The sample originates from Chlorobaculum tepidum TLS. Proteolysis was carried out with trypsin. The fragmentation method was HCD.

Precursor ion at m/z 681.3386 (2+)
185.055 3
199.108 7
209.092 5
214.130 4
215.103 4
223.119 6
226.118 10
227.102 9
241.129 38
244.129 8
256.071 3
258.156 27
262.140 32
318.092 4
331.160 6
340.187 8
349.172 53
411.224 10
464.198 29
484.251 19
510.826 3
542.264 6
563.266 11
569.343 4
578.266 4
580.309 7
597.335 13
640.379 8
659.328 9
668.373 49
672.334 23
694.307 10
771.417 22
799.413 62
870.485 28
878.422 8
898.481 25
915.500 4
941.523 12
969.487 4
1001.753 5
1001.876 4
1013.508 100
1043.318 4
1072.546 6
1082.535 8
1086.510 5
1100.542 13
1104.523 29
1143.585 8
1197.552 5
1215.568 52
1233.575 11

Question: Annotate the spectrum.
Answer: 262.14: y2 +DK, 349.17: y3 +S, 464.20: y4 +D, 563.27: y5 +V, 694.31: y6 +M, 878.42: y8 +LA, 1104.52: y10 +PE, 258.16: b2 +TR, 484.25: b4 +PE, 597.34: b5 +L, 668.37: b6 +A, 799.41: b7 +M, 898.48: b8 +V, 1013.51: b9 +D, 1100.54: b10 +S, 1215.57: b11 +D, 244.13: y2-18, 331.16: y3-18, 1086.51: y10-18, 241.13: b2-17, 580.31: b5-17, 1082.54: b10-18, 542.26: b10-17^2, 1197.55: b11-18, 569.34: a5, 640.38: a6, 771.42: a7, 870.49: a8, 1072.55: a10, 672.33: parent-18^2, 199.11: int PE-28, 209.09: int PE-18, 215.10: int VD, 227.10: int PE, 318.09: int DSD, 340.19: int PEL, 411.22: int PELA

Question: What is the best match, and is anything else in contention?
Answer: TRPELAMVDSDK, 0.99

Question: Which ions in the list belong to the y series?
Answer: y2, y3, y4, y5, y6, y8 and y10.

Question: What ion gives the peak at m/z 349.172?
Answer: m/z 349.172 is assigned as y3, that is, the last 3 residues (SDK), charge 1+.

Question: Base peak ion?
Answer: At m/z 1013.508 the ion is b9, which denotes the first 9 residues (TRPELAMVD), charge 1+.